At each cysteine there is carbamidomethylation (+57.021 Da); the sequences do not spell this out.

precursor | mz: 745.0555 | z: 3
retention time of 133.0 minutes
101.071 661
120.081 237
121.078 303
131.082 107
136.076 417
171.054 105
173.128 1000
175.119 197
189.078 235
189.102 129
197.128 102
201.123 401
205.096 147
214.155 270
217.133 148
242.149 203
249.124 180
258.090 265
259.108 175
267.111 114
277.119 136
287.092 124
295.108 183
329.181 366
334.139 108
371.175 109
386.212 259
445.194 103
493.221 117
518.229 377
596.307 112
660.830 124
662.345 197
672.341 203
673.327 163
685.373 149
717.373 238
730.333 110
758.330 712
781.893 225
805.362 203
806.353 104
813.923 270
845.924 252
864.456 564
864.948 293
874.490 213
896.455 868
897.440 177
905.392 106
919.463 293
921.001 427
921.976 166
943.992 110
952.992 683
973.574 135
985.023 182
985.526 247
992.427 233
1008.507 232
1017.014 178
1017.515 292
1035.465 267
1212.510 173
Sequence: SLQLTQELEATM[Oxidation]ETTRPIR, probability 0.99
Modified residues: oxidation on M12
Elemental formula: C93H161N27O34S
Error: +1.2 ppm
Matched intensity: 42%
Cleavages seen: 9 of 18
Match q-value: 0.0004
Protein match: Ferredoxin--nitrite reductase, chloroplastic (Nii1;2, Q4LEX0)
Observed mass: 2232.145 Da
Order not shown by the fragments: S1-L2, A10-I18
Explained peaks: imm Q = 101.071, a2 = 173.128, y1 = 175.119, b2 = 201.123, b3 = 329.181, y10 2+ = 596.307, y11 2+ = 660.830, y12-CH4SO 2+ = 685.373, y12 2+ = 717.373, y13 2+ = 781.893, y14-CH4SO 2+ = 813.923, y14 2+ = 845.924, y15 2+ = 896.455, y16-H2O 2+ = 943.992, y16 2+ = 952.992, y17-CH4SO 2+ = 985.023, y17-CH4SO 2+ isotope = 985.526, y17-NH3 2+ = 1008.507, y17 2+ = 1017.014, y17 2+ isotope = 1017.515

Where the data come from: The sample comes from Physcomitrium patens. Protease: trypsin. Data were collected with HCD fragmentation on Q Exactive.